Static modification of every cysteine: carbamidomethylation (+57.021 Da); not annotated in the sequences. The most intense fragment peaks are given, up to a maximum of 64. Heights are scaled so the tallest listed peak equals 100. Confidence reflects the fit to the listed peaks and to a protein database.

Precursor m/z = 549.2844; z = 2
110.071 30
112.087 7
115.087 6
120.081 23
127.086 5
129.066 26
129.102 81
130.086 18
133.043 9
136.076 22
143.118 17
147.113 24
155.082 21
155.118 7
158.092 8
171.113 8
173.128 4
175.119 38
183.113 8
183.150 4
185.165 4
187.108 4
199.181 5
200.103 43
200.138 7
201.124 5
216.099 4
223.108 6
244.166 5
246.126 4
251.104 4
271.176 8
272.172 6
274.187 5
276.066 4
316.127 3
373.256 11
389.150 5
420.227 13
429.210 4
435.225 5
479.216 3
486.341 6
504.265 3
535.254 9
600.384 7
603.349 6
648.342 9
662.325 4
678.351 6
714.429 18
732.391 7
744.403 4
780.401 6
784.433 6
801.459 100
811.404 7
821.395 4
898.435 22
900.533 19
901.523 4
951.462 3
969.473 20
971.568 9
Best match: KASYLDCIK 99%
Modified residues: only the fixed ones; Chemical formula: C48H80N12O15S; Calculated mass: 1096.5587 Da; Neutral mass: 1096.554 Da
Annotated peaks: 147.113 [y1]; 420.227 [y3]; 535.254 [y4]; 648.342 [y5]; 811.404 [y6]; 898.435 [y7]; 969.473 [y8]; 200.138 [b2]; 678.351 [b6]; 951.462 [b8]; 129.102 [y1-H2O]; 130.086 [y1-NH3]; 183.113 [b2-NH3]; 389.150 [internal LDC]; 435.225 [internal ASYL]; 479.216 [internal SYLD]; 133.043 [imm C(cam)]; 136.076 [imm Y]

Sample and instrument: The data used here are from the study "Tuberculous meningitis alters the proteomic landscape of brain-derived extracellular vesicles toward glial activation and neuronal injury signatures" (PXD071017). The sample comes from Oryctolagus cuniculus. The sample: material: brain-derived extracellular vesicles. The digesting enzyme was trypsin. Spectrometer: Orbitrap Exploris 240.